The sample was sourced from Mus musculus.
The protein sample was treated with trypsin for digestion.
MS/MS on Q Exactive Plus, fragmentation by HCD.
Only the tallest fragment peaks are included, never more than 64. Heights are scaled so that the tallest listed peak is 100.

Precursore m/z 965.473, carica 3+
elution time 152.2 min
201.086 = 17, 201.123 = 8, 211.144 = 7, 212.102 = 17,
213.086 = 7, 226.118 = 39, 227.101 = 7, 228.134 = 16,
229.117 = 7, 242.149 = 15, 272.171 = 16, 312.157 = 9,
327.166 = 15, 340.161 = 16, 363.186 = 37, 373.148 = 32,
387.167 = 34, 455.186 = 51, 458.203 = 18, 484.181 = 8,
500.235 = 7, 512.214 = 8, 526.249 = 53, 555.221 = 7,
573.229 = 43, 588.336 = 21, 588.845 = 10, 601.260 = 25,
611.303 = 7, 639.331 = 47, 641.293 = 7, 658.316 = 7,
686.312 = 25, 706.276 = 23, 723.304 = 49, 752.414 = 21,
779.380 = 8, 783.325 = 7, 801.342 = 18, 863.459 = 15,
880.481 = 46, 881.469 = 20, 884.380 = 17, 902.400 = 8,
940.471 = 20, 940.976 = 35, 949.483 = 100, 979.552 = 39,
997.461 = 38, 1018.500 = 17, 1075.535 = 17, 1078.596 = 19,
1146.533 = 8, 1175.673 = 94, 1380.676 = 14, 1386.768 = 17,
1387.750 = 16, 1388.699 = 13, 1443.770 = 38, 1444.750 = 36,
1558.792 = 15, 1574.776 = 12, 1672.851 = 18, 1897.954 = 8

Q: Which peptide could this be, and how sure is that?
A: AEWADIDPVPQNDGPNPVVQIIYSEK (0.90)

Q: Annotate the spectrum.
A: [(363.186, "y3"), (526.249, "y4"), (639.331, "y5"), (752.414, "y6"), (880.481, "y7"), (979.552, "y8"), (1078.596, "y9"), (1175.673, "y10"), (588.336, "y10++"), (1386.768, "y12"), (1443.770, "y13"), (1558.792, "y14"), (1672.851, "y15"), (1897.954, "y17"), (949.483, "y17++"), (201.086, "b2"), (387.167, "b3"), (458.203, "b4"), (573.229, "b5"), (686.312, "b6"), (801.342, "b7"), (997.461, "b9"), (863.459, "y7-NH3"), (940.471, "y17-H2O++"), (940.976, "y17-NH3++"), (555.221, "b5-H2O"), (783.325, "b7-H2O"), (658.316, "a6"), (201.123, "int. DI-CO"), (212.102, "int. PN"), (213.086, "int. DP"), (226.118, "int. PQ"), (228.134, "int. VQ"), (229.117, "int. DI"), (242.149, "int. QI"), (312.157, "int. DPV"), (340.161, "int. PQN"), (373.148, "int. WAD"), (455.186, "int. PQND")]

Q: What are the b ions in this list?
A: b2, b3, b4, b5, b6, b7 and b9.

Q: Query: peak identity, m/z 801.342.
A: Ion: b7. m/z: 801.342. Corresponds to the first 7 residues (AEWADID), charge 1+.

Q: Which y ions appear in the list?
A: y3, y4, y5, y6, y7, y8, y9, y10, y12, y13, y14, y15 and y17.

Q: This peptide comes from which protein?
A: Protein farnesyltransferase/geranylgeranyltransferase type-1 subunit alpha (Fnta, Q61239), residues 70 to 95.